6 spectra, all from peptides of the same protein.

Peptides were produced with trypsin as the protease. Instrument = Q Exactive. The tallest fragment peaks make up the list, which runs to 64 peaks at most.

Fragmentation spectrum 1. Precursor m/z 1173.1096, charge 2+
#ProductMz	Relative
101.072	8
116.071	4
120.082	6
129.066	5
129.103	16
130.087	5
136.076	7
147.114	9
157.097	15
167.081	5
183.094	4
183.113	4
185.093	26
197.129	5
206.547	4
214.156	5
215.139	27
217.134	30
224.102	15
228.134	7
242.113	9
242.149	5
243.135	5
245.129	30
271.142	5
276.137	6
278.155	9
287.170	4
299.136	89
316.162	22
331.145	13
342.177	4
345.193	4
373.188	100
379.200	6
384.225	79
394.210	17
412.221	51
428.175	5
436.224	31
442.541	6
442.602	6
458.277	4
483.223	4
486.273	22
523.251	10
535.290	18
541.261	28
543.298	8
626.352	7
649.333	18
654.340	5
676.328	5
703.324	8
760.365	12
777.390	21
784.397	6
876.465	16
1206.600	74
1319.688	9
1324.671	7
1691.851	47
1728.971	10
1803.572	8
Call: EIPSGGLPFQIGC(cam)IVQNVGTMK
Certainty: secure, 99%
Fragment assignments: 101.072 = immonium Q, 120.082 = immonium F, 129.103 = y(1)-H2O, 130.087 = y(1)-NH3, 147.114 = y(1), 215.139 = a(2), 224.102 = int(PSG-H2O), 228.134 = int(GGL), 242.113 = int(PSG), 243.135 = b(2), 271.142 = int(NVG), 278.155 = y(2), 299.136 = int(PSGG), 331.145 = int(IGC(cam)), 342.177 = int(VQN), 373.188 = int(PFQ), 379.200 = y(3), 412.221 = int(PSGGL), 436.224 = y(4), 486.273 = int(LPFQ), 523.251 = b(6)-H2O, 535.290 = y(5), 541.261 = b(6), 626.352 = a(7), 649.333 = y(6), 654.340 = b(7), 703.324 = int(PFQIGC(cam)), 760.365 = y(7)-NH3, 777.390 = y(7), 876.465 = y(8), 1206.600 = y(11), 1319.688 = y(12), 1691.851 = y(15)

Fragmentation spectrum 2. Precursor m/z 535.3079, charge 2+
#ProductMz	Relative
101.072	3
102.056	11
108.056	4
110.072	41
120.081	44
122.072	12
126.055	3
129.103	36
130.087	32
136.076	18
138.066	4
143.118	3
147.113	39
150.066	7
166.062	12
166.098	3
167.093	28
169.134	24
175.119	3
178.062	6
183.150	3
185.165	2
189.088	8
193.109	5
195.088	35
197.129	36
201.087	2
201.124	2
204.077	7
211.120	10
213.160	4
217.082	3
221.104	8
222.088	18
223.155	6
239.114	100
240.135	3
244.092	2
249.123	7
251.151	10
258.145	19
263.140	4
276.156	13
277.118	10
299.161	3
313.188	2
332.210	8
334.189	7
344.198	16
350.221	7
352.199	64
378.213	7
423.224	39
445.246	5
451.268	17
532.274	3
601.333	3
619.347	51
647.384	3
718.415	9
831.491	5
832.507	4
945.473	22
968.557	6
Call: THLVPVFEK
Certainty: secure, 99%
Fragment assignments: 102.056 = immonium E, 110.072 = immonium H, 120.081 = immonium F, 129.103 = y(1)-H2O, 130.087 = y(1)-NH3, 147.113 = y(1), 169.134 = int(VP-CO), 185.165 = int(LV-CO), 197.129 = int(VP), 211.120 = a(2), 213.160 = int(LV), 221.104 = b(2)-H2O, 223.155 = int(HL-CO), 239.114 = b(2), 249.123 = int(FE-CO), 251.151 = int(HL), 258.145 = y(2)-H2O, 276.156 = y(2), 277.118 = int(FE), 334.189 = b(3)-H2O, 344.198 = int(PVF), 350.221 = int(HLV), 352.199 = b(3), 423.224 = y(3), 451.268 = b(4), 601.333 = y(5)-H2O, 619.347 = y(5), 647.384 = b(6), 718.415 = y(6), 968.557 = y(8)

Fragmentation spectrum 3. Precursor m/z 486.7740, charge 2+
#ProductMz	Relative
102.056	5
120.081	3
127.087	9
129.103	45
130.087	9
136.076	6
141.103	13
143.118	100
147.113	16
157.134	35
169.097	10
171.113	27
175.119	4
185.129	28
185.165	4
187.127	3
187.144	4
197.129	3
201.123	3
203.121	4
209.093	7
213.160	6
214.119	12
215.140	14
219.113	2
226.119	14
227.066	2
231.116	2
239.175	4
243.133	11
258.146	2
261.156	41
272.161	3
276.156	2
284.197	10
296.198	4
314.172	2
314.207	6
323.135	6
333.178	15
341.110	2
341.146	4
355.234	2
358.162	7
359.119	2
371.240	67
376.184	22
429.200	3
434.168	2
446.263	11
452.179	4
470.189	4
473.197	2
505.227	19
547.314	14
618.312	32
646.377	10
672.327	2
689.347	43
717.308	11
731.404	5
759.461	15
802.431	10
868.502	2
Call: GIIALEDNK
Certainty: secure, 99%
Fragment assignments: 102.056 = immonium E, 129.103 = y(1)-H2O, 130.087 = y(1)-NH3, 143.118 = a(2), 147.113 = y(1), 157.134 = int(IA-CO), 171.113 = b(2), 185.129 = int(IA), 215.140 = int(LE-CO), 243.133 = int(LE), 261.156 = y(2), 284.197 = b(3), 314.172 = int(ALE), 341.110 = int(EDN-H2O), 355.234 = b(4), 358.162 = int(LED), 359.119 = int(EDN), 376.184 = y(3), 429.200 = int(ALED), 505.227 = y(4), 618.312 = y(5), 672.327 = y(6)-NH3, 689.347 = y(6), 802.431 = y(7)
Apparently also in the isolation window: NVIVTLGEK, 2+, precursor 486.79. Ions: 214.119 = b(2), 276.156 = y(2), 333.178 = y(3), 446.263 = y(4), 547.314 = y(5), 646.377 = y(6), 759.461 = y(7)

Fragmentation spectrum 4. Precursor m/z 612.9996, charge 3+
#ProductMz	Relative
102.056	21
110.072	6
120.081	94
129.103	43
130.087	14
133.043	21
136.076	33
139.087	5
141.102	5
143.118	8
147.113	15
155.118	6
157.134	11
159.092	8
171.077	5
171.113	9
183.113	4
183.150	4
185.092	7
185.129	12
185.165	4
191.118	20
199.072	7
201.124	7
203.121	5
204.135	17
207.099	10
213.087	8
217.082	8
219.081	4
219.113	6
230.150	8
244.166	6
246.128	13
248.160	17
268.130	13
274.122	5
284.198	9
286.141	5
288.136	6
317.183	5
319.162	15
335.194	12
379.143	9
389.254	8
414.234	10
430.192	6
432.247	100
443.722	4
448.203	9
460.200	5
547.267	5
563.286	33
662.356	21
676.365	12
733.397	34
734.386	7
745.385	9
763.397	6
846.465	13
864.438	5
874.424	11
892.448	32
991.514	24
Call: KFISAESEVLAVMPSTK
Certainty: secure, 99%
Fragment assignments: 102.056 = immonium E, 120.081 = immonium F, 129.103 = y(1)-H2O, 130.087 = y(1)-NH3, 143.118 = int(AV-CO), 147.113 = y(1), 157.134 = int(LA-CO), 159.092 = y(3)-H2O(2+), 171.113 = int(AV), 183.113 = int(IS-H2O), 185.092 = int(PS), 185.129 = int(LA), 199.072 = int(ES-H2O), 201.124 = int(IS), 217.082 = int(ES), 230.150 = y(2)-H2O, 248.160 = y(2), 268.130 = int(PST-H2O), 284.198 = int(VLA), 286.141 = int(PST), 317.183 = y(3)-H2O, 335.194 = y(3), 389.254 = b(3), 414.234 = y(4)-H2O, 432.247 = y(4), 563.286 = y(5), 662.356 = y(6), 676.365 = b(6), 733.397 = y(7), 745.385 = b(7)-H2O, 763.397 = b(7), 846.465 = y(8), 874.424 = b(8)-H2O, 892.448 = b(8), 991.514 = b(9)

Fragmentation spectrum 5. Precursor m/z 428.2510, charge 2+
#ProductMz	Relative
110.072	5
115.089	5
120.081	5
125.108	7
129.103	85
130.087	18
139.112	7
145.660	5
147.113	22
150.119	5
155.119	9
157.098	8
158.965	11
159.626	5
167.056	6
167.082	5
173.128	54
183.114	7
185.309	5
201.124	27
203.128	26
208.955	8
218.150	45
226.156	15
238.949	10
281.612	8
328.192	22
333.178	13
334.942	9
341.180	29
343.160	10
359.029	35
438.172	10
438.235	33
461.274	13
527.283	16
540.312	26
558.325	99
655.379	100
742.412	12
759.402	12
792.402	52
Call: LSPPKDAK
Certainty: secure, 99%
Fragment assignments: 129.103 = y(1)-H2O, 130.087 = y(1)-NH3, 147.113 = y(1), 173.128 = a(2), 183.114 = b(2)-H2O, 201.124 = b(2), 218.150 = y(2), 226.156 = int(PK), 328.192 = y(6)(2+), 333.178 = y(3), 438.235 = int(PPKD), 461.274 = y(4), 540.312 = y(5)-H2O, 558.325 = y(5), 655.379 = y(6), 742.412 = y(7)

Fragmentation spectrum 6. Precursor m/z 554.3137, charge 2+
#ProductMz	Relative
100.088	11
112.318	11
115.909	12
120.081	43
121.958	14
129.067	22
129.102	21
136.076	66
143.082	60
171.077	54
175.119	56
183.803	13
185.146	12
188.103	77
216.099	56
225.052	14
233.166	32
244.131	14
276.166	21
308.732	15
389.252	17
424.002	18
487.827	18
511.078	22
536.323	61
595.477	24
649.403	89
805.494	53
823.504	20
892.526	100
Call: NTSGVLFLTR
Certainty: secure, 99%
Fragment assignments: 120.081 = immonium F, 175.119 = y(1), 188.103 = a(2), 216.099 = b(2), 244.131 = int(SGV), 276.166 = y(2), 389.252 = y(3), 536.323 = y(4), 649.403 = y(5), 805.494 = y(7), 892.526 = y(8)

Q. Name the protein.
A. Ion-translocating oxidoreductase complex subunit C (rnfC, A0AA87NSQ2, Treponema medium).

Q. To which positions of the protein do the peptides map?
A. KFISAESEVLAVMPSTK (16-32), LSPPKDAK (146-153), GIIALEDNK (198-206), THLVPVFEK (207-215), EIPSGGLPFQIGCIVQNVGTMK (257-278), NTSGVLFLTR (354-363).

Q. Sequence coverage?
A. 16% (75 of 458 residues).